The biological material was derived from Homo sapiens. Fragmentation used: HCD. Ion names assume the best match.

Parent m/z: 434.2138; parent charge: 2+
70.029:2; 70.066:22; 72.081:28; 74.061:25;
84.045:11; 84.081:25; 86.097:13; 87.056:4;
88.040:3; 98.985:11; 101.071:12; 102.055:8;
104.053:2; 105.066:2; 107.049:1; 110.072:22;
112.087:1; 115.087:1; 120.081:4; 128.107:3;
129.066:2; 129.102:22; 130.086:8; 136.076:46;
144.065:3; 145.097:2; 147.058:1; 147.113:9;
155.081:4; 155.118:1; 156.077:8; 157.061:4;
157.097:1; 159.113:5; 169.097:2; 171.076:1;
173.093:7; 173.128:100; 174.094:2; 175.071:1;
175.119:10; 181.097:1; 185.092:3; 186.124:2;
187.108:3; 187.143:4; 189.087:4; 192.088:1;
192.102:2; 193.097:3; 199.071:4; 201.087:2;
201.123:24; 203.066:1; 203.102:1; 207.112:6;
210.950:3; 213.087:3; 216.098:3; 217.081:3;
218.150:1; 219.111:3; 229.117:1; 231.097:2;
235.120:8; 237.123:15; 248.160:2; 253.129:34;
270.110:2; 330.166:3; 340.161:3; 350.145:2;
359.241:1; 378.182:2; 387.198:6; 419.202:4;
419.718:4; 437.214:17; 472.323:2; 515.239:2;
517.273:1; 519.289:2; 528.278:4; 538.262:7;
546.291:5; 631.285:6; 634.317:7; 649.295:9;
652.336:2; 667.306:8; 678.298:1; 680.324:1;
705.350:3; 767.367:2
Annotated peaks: 70.07 -> imm(P), 72.08 -> imm(V), 74.06 -> a1+, 84.05 -> imm(E-H2O), 102.06 -> imm(E), 110.07 -> imm(H), 156.08 -> y1+, 157.10 -> internal PS-CO, 173.13 -> a2+, 185.09 -> internal PS, 201.12 -> b2+, 203.10 -> internal ET-CO, 213.09 -> internal ET-H2O, 219.11 -> y4++, 229.12 -> internal VE, 231.10 -> internal ET, 235.12 -> y2-H2O+, 253.13 -> y2+, 330.17 -> b3+, 340.16 -> y3+, 419.20 -> y4-H2O+, 437.21 -> y4+, 538.26 -> y5+, 649.30 -> y6-H2O+, 667.31 -> y6+
Leading candidate: TVETPSPH
Estimated confidence: confident, 99%
Mods: none; Calculated mass: 866.4134 Da; Bond coverage: 6 of 7; Protein match: Selenoprotein P (SELENOP, P49908); Position in protein: 197-204; Protein's organism: Homo sapiens; Observed mass: 866.413 Da